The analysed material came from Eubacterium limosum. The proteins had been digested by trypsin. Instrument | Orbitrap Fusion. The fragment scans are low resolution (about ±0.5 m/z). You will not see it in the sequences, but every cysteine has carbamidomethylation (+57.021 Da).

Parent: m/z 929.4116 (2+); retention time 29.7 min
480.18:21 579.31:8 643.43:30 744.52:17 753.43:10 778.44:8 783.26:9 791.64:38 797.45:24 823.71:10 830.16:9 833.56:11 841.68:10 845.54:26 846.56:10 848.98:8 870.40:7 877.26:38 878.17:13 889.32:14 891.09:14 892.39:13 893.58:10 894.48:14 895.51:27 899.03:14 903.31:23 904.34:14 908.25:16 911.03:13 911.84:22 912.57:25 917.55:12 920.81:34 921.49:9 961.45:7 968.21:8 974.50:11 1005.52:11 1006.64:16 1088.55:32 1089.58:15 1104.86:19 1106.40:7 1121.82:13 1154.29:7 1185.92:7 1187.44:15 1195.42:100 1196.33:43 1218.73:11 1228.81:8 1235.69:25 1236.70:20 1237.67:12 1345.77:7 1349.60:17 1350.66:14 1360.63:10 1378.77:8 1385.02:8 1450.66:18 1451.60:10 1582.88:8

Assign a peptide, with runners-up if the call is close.
YLMTNFNETTYSMSR
How sure: very high, 99%
Other contenders: none

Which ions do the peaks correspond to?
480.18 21 y4
579.31 8 n/a
643.43 30 y5
744.52 17 y6
753.43 10 b6-NH3
778.44 8 n/a
783.26 9 n/a
791.64 38 y13^2+
797.45 24 n/a
823.71 10 n/a
830.16 9 n/a
833.56 11 n/a
841.68 10 n/a
845.54 26 y7
846.56 10 y7 13C
848.98 8 n/a
870.40 7 n/a
877.26 38 n/a
878.17 13 n/a
889.32 14 n/a
891.09 14 n/a
892.39 13 n/a
893.58 10 n/a
894.48 14 n/a
895.51 27 n/a
899.03 14 n/a
903.31 23 n/a
904.34 14 n/a
908.25 16 n/a
911.03 13 n/a
911.84 22 n/a
912.57 25 n/a
917.55 12 n/a
920.81 34 parent-H2O^2+
921.49 9 n/a
961.45 7 n/a
968.21 8 n/a
974.50 11 y8
1005.52 11 n/a
1006.64 16 n/a
1088.55 32 y9
1089.58 15 y9 13C
1104.86 19 n/a
1106.40 7 n/a
1121.82 13 n/a
1154.29 7 n/a
1185.92 7 n/a
1187.44 15 n/a
1195.42 100 n/a
1196.33 43 n/a
1218.73 11 n/a
1228.81 8 n/a
1235.69 25 y10
1236.70 20 y10 13C
1237.67 12 n/a
1345.77 7 n/a
1349.60 17 y11
1350.66 14 y11 13C
1360.63 10 b11-H2O
1378.77 8 b11
1385.02 8 n/a
1450.66 18 y12
1451.60 10 y12 13C
1582.88 8 n/a

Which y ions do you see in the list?
y4, y5, y6, y7, y8, y9, y10, y11, y12 and y13.